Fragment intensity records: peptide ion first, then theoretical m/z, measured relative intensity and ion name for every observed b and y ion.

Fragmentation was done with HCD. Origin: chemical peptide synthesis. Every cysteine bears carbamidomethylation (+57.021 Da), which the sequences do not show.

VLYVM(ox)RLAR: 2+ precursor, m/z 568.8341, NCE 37
<pre>
175.119   1000 <y1>
213.160   830 <b2>
246.156   85 <y2>
258.174   85 <y4++>
359.240   181 <y3>
376.223   330 <b3>
381.226   21 <y6++>
462.758   32 <y7++>
475.292   32 <b4>
515.341   64 <y4>
761.445   21 <y6>
778.428   21 <b6>
891.512   21 <b7>
924.508   32 <y7>
962.549   43 <b8>
</pre>

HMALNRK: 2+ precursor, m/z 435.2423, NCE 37
<pre>
147.113   180 <y1>
269.107   590 <b2>
303.214   30 <y2>
340.144   30 <b3>
362.190   20 <b6++>
417.257   60 <y3>
530.341   110 <y4>
601.378   950 <y5>
732.419   1000 <y6>
</pre>

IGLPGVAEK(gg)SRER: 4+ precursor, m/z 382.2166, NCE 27
<pre>
171.113   30 <b2>
175.119   20 <y1>
284.197   30 <b3>
330.509   40 <y7+++>
395.220   90 <y5++>
414.890   360 <y10+++>
438.271   160 <b5>
459.741   250 <y6++>
495.260   1000 <y7++>
537.340   30 <b6>
544.794   60 <y8++>
573.305   190 <y9++>
621.831   200 <y10++>
</pre>

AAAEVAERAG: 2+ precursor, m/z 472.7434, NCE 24
<pre>
143.081   410 <b2>
147.076   40 <y2>
214.119   300 <b3>
252.132   10 <y5++>
301.666   50 <y6++>
303.178   90 <y3>
343.161   390 <b4>
366.188   40 <y7++>
399.709   170 <b8++>
401.706   260 <y8++>
432.220   250 <y4>
435.227   60 <b9++>
437.225   50 <y9++>
442.230   240 <b5>
503.257   1000 <y5>
513.267   50 <b6>
602.326   800 <y6>
642.309   10 <b7>
731.368   370 <y7>
798.410   40 <b8>
802.405   390 <y8>
873.442   30 <y9>
</pre>

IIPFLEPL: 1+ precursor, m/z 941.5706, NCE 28
<pre>
132.102   91 <y1>
227.175   136 <b2>
229.155   580 <y2>
324.228   91 <b3>
471.297   432 <b4>
584.381   205 <b5>
618.350   11 <y5>
713.423   523 <b6>
715.403   1000 <y6>
810.476   68 <b7>
828.487   68 <y7>
</pre>

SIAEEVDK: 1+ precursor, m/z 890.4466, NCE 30
<pre>
147.113   320 <y1>
201.123   410 <b2>
262.140   610 <y2>
272.160   500 <b3>
361.208   720 <y3>
401.203   680 <b4>
490.251   790 <y4>
530.246   1000 <b5>
619.293   480 <y5>
629.314   250 <b6>
690.330   830 <y6>
744.341   220 <b7>
</pre>

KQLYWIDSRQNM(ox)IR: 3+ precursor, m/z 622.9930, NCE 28
<pre>
175.119   56 <y1>
257.161   56 <b2>
370.245   56 <b3>
460.740   1000 <y7++>
518.254   28 <y8++>
533.308   28 <b4>
574.796   56 <y9++>
667.835   222 <y10++>
749.367   306 <y11++>
805.909   778 <y12++>
869.938   556 <y13++>
947.499   222 <b7>
</pre>